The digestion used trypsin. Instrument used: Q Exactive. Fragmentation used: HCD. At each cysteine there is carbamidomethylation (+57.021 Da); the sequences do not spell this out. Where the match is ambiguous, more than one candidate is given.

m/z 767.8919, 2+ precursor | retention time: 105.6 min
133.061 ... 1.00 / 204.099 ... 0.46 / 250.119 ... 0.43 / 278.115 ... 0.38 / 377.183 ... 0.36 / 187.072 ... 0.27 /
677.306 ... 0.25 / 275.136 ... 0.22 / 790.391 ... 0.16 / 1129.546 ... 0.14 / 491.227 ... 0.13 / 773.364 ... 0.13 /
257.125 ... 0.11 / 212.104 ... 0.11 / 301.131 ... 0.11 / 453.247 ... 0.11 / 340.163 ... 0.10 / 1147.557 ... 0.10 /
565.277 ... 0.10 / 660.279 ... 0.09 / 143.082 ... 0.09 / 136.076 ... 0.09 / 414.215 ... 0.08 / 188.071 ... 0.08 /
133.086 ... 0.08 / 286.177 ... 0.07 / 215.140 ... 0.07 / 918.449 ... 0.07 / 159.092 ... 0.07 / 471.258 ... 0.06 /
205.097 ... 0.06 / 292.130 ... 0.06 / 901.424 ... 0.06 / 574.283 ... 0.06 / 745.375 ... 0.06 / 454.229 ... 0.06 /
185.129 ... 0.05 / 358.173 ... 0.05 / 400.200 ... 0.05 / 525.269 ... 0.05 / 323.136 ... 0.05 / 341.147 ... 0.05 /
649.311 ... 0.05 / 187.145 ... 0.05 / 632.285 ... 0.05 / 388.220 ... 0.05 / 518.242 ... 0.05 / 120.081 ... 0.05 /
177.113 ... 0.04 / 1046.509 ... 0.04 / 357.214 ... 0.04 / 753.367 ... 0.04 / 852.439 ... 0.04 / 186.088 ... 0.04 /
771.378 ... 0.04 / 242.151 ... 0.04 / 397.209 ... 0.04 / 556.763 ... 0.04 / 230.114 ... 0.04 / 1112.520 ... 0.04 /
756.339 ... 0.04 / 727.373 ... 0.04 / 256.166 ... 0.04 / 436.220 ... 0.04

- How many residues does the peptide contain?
  Peptide length = 13 residues.

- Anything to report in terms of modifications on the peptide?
  None.

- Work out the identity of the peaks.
  y1 +N at 133.06; y2 +A at 204.10; y3 +A at 275.14; y4 +I at 388.22; b2 +NY at 278.12; b3 +V at 377.18; b4 +N at 491.23; b5 +W at 677.31; b6 +I at 790.39; b7 +Q at 918.45; b8 +Q at 1046.51; b9 +T at 1147.56; y2-H2O at 186.09; y2-NH3 at 187.07; y3-H2O at 257.13; y5-H2O at 471.26; y7-H2O at 727.37; b5-NH3 at 660.28; b6-NH3 at 773.36; b7-NH3 at 901.42; b9-H2O at 1129.55; a2 at 250.12; a5 at 649.31; internal-AA at 143.08; internal-IA at 185.13; internal-TI-CO at 187.15; internal-QT-H2O at 212.10; internal-TI at 215.14; internal-QT at 230.11; internal-IQ at 242.15; internal-IAA at 256.17; internal-TIA at 286.18; internal-NW at 301.13; internal-QQT-H2O at 340.16; internal-TIAA at 357.21; internal-QQT at 358.17; internal-VNW at 400.20; internal-NWI at 414.22; imm. Y at 136.08; imm. W at 159.09

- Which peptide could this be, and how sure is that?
  NYVNWIQQTIAAN
P(correct): 0.99

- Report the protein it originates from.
  Trypsin (P00761, Sus scrofa), residues 219 to 231.

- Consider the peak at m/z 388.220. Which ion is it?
  m/z 388.220 = y4; the last 4 residues (IAAN), charge 1+.